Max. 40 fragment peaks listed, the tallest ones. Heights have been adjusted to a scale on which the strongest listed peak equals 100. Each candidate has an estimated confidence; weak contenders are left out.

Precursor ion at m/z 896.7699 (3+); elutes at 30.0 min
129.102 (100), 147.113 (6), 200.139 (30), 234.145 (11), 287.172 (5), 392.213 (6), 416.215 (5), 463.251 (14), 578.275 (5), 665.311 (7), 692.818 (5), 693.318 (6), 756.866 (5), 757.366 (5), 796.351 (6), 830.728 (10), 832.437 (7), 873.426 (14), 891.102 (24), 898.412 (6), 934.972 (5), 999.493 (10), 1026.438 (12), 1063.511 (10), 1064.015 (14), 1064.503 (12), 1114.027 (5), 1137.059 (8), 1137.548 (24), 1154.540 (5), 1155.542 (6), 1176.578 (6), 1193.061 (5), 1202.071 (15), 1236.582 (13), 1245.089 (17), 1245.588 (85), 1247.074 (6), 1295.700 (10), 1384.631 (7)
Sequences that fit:
- AKSEFEEELLKTEKETMSDASASK (99%)
PTMs: none
Mass error: +1.2 ppm
Explained intensity: 58%
Ions assigned: 129.102: y1-H2O | 200.139: b2 | 891.102: p-NH3^3 | 1245.089: y22^2 | 463.251: y5 | 1236.582: y22-NH3^2 | 1026.438: y10 | 234.145: y2 | 1137.059: y20^2 | 1384.631: y13 | 665.311: y7 | 1176.578: b10 | 796.351: y8 | 693.318: y13^2 M+1 | 1155.542: y11 M+1 | 147.113: y1 | 392.213: y4 | 416.215: b4 | 1154.540: y11 | 578.275: y6 | 757.366: y14^2 M+1 | 287.172: b3 | 1193.061: y21-NH3^2 | 756.866: y14^2 | 692.818: y13^2

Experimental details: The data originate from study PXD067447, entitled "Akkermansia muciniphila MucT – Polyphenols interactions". The sample under study is from Akkermansia muciniphila ATCC BAA-835. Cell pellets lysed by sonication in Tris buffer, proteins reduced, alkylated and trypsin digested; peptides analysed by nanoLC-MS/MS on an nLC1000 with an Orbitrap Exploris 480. Conditions of this sample: strain: MucT (ATCC BAA-835); material: cells; medium: basal medium; treatment: vehicle control; time: 21 h. Proteolysis was carried out with trypsin. Instrument and fragmentation method: Orbitrap Exploris 480, HCD.